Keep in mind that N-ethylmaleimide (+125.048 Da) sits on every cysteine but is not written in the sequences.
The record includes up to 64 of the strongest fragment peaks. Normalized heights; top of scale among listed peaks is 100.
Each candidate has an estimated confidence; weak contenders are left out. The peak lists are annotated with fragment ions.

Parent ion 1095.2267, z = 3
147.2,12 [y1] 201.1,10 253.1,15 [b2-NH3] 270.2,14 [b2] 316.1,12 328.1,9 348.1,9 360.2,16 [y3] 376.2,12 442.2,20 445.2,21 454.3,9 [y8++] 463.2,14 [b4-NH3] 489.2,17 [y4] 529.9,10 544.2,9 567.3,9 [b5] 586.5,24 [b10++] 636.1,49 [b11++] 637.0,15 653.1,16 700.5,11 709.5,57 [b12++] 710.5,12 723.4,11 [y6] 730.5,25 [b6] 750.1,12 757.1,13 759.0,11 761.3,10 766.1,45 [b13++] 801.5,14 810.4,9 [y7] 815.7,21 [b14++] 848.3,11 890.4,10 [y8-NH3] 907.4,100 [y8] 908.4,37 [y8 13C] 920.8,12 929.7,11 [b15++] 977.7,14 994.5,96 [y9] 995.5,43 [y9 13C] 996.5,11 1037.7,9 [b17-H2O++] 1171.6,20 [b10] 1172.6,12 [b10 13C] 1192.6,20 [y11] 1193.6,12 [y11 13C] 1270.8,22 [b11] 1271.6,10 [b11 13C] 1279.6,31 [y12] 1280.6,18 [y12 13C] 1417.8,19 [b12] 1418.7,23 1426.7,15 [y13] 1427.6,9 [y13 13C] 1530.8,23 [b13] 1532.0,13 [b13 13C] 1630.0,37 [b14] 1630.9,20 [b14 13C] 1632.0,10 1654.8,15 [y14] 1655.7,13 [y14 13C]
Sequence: LRPLSYPQTDVFLVCFSVVSPSSFENVK, probability 0.99
Formula: C152H231N35O44S | Monoisotopic mass: 3282.6635 Da | Precursor mass error: -1.6 ppm | Backbone bonds with an ion: 18 of 27 | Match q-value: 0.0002 | Observed mass: 3282.658 Da | Residues the ladder does not order: L1-R2, P3-S5, P7-D10, S23-F24, N26-V27

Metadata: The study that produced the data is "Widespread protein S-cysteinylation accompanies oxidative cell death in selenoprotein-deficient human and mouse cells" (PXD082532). Organisms in this study: Homo sapiens and Mus musculus. The study asks whether disrupting selenocysteine metabolism upstream of GPX4 drives oxidative cell death, measuring protein S-cysteinylation. PSTK-knockout human HT-1080 cells and Txnrd1-knockout mouse Pfa1 cells were treated with or without buthionine sulfoximine to deplete glutathione, in the presence of liproxstatin-1, and cysteinylated, NEM-capped and unmodified cysteines were quantified in the same run. The protease here was trypsin. Which instrument and fragmentation? Orbitrap Fusion Lumos and HCD. MS2 resolution: low (0.5 m/z tolerance).